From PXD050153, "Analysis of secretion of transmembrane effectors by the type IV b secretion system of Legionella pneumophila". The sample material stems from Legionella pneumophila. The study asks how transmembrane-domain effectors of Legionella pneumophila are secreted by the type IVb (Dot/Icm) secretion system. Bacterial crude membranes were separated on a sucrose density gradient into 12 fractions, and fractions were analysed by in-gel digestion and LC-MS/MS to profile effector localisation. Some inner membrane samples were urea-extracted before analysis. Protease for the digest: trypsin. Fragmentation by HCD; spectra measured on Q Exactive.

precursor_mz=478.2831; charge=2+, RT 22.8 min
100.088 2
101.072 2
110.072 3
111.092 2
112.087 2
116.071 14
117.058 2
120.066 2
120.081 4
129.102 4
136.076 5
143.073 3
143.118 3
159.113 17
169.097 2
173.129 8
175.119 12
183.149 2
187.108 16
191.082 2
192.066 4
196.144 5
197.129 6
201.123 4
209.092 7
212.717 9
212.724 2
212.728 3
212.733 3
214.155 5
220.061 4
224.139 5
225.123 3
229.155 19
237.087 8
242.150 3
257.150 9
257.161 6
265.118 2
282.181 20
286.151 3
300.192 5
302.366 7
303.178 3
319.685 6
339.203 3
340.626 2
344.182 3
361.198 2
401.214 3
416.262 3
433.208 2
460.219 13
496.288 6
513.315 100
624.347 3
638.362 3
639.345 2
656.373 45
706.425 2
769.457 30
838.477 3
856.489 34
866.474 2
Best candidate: VSIE(+14.02)PIQR
Estimated confidence: 0.90
Alternatives: n/a
PTMs: methylation on E4
Intensity explained: 72%
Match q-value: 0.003
Source protein: Tol-Pal system protein TolQ (tolQ, A0A2S6ERX1)
Protein positions: 105-112
Organism: Legionella pneumophila
Precursor neutral mass: 954.552 Da
Fragment ions:
100.088 2 ?
101.072 2 immonium Q
110.072 3 ?
111.092 2 ?
112.087 2 immonium R-NH3
116.071 14 ?
117.058 2 ?
120.066 2 ?
120.081 4 ?
129.102 4 ?
136.076 5 ?
143.073 3 ?
143.118 3 ?
159.113 17 a_2
169.097 2 b_2-H2O
173.129 8 int. SI-CO
175.119 12 y_1
183.149 2 ?
187.108 16 b_2
191.082 2 ?
192.066 4 ?
196.144 5 ?
197.129 6 ?
201.123 4 int. SI
209.092 7 ?
212.717 9 ?
212.724 2 ?
212.728 3 ?
212.733 3 ?
214.155 5 int. IQ-CO
220.061 4 ?
224.139 5 ?
225.123 3 ?
229.155 19 int. IE(+14.02)-CO
237.087 8 ?
242.150 3 int. IQ
257.150 9 int. IE(+14.02)
257.161 6 y_4^2+
265.118 2 ?
282.181 20 b_3-H2O
286.151 3 y_2-NH3
300.192 5 b_3
302.366 7 ?
303.178 3 y_2
319.685 6 y_5-H2O^2+
339.203 3 int. PIQ
340.626 2 ?
344.182 3 int. SIE(+14.02)
361.198 2 ?
401.214 3 ?
416.262 3 y_3
433.208 2 ?
460.219 13 ?
496.288 6 y_4-NH3
513.315 100 y_4
624.347 3 ?
638.362 3 y_5-H2O
639.345 2 y_5-NH3
656.373 45 y_5
706.425 2 ?
769.457 30 y_6
838.477 3 y_7-H2O
856.489 34 y_7
866.474 2 ?